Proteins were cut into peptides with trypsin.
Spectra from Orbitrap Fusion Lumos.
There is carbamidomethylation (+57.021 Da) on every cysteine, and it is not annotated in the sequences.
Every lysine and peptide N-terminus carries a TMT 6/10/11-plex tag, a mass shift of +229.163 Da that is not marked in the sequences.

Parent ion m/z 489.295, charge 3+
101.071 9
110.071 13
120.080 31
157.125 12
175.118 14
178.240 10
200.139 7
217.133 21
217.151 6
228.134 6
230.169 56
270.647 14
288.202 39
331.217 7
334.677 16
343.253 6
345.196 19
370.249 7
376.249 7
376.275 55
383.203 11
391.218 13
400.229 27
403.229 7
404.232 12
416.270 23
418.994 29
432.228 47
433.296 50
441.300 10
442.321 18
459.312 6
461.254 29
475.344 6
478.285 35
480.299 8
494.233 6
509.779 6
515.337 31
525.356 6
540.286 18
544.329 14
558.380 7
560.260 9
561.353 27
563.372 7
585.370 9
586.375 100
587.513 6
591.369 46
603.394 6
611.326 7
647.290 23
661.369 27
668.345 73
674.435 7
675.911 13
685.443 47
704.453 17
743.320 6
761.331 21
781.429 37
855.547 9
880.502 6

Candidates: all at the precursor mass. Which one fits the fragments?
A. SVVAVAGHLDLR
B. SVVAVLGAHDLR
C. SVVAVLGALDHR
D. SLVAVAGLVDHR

B. For the b and y ions, the match counts are 10 for A, 16 for B, 14 for C and 1 for D.

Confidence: high
Peak identities: 586.375: b4, 668.345: y6, 230.169: cleaved tag, 685.443: b5, 288.202: y2, 781.429: y7, 515.337: b3, 416.270: b2, 540.286: y4, 334.677: y6++, 270.647: y4++, 175.118: y1, 391.218: y7++, 110.071: immonium H, 855.547: b7, 558.380: a4, 403.229: y3, 611.326: y5, 880.502: y8